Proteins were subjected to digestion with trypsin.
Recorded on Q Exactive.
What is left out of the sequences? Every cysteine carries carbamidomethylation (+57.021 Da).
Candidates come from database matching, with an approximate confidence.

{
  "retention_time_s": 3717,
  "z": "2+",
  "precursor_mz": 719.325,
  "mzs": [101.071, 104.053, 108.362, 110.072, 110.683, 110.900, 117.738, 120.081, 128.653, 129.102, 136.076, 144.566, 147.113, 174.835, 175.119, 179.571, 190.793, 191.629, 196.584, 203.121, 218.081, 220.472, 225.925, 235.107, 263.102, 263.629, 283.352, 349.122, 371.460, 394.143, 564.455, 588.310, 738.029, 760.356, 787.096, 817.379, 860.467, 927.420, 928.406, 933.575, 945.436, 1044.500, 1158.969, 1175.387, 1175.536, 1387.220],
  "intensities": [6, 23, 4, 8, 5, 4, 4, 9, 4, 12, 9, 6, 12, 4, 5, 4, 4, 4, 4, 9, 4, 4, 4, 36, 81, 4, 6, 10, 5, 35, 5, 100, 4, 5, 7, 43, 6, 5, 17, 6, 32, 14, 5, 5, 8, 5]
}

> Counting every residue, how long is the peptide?
Length: 14 residues.

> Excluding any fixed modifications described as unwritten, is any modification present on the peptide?
Modifications to report: none.

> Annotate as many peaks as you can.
{"y_1": 175.119, "y_6": 588.310, "y_8": 760.356, "y_9": 817.379, "y_10": 945.436, "y_11": 1044.500, "y_12": 1175.536, "b_2": 263.102, "b_3": 394.143, "y_10-H2O": 927.420, "y_10-NH3": 928.406, "a_2": 235.107, "immonium Q": 101.071, "immonium M": 104.053, "immonium F": 120.081}

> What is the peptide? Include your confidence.
DFMVQGGDPTGTGR, near certain